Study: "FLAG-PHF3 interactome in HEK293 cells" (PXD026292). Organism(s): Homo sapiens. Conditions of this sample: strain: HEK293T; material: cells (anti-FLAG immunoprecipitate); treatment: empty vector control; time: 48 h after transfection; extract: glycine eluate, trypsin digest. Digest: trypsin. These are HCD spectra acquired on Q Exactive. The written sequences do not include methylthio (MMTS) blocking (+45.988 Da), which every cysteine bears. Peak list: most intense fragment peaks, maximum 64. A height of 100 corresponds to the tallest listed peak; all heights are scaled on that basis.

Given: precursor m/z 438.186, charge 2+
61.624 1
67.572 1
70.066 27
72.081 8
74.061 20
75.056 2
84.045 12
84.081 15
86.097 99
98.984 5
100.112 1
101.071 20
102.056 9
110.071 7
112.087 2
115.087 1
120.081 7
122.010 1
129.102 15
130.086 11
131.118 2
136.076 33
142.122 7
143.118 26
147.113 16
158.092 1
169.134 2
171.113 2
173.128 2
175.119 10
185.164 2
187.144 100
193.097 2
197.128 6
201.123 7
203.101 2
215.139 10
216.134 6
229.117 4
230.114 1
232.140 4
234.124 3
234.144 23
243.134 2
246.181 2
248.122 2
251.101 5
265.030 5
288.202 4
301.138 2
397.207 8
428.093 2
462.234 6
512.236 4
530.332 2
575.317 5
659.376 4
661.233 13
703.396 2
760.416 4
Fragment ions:
- y(1)+, 147.113
- y(2)+, 234.144
- y(3)+, 397.207
- y(4)+, 512.236
- y(5)+, 661.233
- b(2)+, 215.139
- y(1)-H2O+, 129.102
- y(1)-NH3+, 130.086
- y(2)-H2O+, 216.134
- b(2)-H2O+, 197.128
- a(1)+, 74.061
- a(2)+, 187.144
- YS internal, 251.101
- CD internal, 265.030
- CDY internal, 428.093
- immonium K-NH3, 84.081
- immonium L/I, 86.097
- immonium Y, 136.076
Plausible peptides:
#1 TLCDYSK, probability 99%
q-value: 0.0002
Source protein: Protein arginine N-methyltransferase 5 (PRMT5, O14744)
Protein positions: 194-200
Organism: Homo sapiens
Measured neutral mass: 874.357 Da
Stretches of unproven order: T1-L2